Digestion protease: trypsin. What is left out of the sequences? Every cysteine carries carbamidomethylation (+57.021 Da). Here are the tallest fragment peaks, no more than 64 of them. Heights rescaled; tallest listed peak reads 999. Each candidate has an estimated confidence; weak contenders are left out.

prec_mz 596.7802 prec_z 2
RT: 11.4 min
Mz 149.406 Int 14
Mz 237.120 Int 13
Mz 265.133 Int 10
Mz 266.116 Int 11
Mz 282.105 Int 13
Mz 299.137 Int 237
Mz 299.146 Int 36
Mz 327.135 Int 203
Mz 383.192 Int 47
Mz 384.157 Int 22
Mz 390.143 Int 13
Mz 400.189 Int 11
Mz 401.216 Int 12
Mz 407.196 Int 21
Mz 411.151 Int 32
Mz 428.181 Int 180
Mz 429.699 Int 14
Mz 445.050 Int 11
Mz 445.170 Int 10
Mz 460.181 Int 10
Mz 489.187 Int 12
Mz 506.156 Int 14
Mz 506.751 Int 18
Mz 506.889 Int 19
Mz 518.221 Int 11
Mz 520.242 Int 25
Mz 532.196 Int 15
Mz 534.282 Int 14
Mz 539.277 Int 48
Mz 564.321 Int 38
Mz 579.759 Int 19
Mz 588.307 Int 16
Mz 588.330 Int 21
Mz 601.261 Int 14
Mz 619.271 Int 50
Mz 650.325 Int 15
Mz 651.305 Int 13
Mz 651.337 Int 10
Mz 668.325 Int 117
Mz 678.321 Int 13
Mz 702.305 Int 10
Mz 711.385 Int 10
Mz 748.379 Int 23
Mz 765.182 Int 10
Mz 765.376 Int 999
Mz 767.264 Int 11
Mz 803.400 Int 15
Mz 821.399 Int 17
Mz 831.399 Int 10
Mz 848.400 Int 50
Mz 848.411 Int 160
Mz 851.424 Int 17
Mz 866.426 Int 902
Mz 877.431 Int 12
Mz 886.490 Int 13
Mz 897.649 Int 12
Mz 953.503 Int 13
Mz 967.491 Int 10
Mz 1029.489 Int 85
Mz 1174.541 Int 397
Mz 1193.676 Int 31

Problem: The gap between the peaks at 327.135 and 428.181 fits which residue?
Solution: The match is threonine (T): gap 101.046, residue mass 101.048.

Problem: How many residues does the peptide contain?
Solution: 9 residues.

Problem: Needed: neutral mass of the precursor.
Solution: With 1.00728 as the proton mass, (m/z − 1.00728) × 2 = 1191.546 Da.

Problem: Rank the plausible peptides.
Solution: YYTPEYQTK (secure)

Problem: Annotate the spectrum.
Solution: 299.137 (a2) | 327.135 (b2) | 383.192 (y6++) | 400.189 (a3) | 428.181 (b3) | 518.221 (int. PEYQ) | 539.277 (y4) | 619.271 (int. PEYQT) | 668.325 (y5) | 765.376 (y6) | 848.411 (y7-H2O) | 866.426 (y7) | 1029.489 (y8)

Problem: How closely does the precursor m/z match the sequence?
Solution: The calculated m/z is 596.7797, so the error is +0.9 ppm.

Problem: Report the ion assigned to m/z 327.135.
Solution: At m/z 327.135 the ion is b2, which denotes the first 2 residues (YY), charge 1+.